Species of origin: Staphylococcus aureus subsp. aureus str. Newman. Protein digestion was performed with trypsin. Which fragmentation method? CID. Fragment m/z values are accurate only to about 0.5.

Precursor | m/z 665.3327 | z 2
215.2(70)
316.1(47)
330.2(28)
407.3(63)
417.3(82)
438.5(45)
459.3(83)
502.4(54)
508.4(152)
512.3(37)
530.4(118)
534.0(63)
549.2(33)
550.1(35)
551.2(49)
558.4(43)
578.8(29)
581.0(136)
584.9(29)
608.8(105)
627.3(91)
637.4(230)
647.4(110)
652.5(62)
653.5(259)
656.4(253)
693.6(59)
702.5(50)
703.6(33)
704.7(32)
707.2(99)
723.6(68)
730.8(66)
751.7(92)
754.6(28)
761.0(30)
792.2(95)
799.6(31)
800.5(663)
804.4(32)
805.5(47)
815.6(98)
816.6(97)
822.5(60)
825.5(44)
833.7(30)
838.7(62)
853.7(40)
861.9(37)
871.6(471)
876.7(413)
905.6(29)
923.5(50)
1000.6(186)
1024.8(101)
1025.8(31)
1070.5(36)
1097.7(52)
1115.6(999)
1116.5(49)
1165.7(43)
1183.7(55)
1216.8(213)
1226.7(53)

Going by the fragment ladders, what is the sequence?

The neutral mass of the precursor (m/z 665.3327, 2+) is 1328.651 Da.

The y ions, taken from the C-terminus, build up from water plus a proton (19.018):
y(n) 407.3: +388.3 = a gap of unknown composition
y(n) 508.4: +101.1 = T
y(n) 637.4: +129.0 = E
y(n) 800.5: +163.1 = Y
y(n) 871.6: +71.1 = A
y(n) 1000.6: +129.0 = E
y(n) 1115.6: +115.0 = D
y(n) 1216.8: +101.2 = T
Difference between MH+ and the last y ion: 112.9 = L/I

b-ion ladder, read starting at the N-terminus, from a single proton (1.007):
b2 215.2: +214.2 = perhaps D + V, or L/I + T (order unknown)
b3 330.2: +115.0 = D
b4 459.3: +129.1 = E
b5 530.4: +71.1 = A
b7 822.5: +292.1 = perhaps E + Y (order unknown)
b8 923.5: +101.0 = T
b9 1070.5: +147.0 = F
b10 1183.7: +113.2 = L/I
Taking water and the last b ion from MH+ leaves 127.9 = K/Q

Record: peptide ITDEAYETFLK, matched; mass 1328.650 Da, calculated. The ladders do not distinguish L from I or K from Q.

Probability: 99%
Ions assigned:
y3+ +FLK 407.3
y4+ +T 508.4
y5+ +E 637.4
y6+ +Y 800.5
y7+ +A 871.6
y8+ +E 1000.6
y9+ +D 1115.6
y9++ 558.4
y10+ +T 1216.8
y10++ 608.8
b2+ +IT 215.2
b3+ +D 330.2
b4+ +E 459.3
b5+ +A 530.4
b7+ +YE 822.5
b8+ +T 923.5
b9+ +F 1070.5
b10+ +L 1183.7
y9-H2O+ 1097.7
b5-H2O+ 512.3
b7-H2O+ 804.4
b8-H2O+ 905.6
b10-H2O+ 1165.7
a5+ 502.4
p-H2O++ 656.4
y9+ 13C 1116.5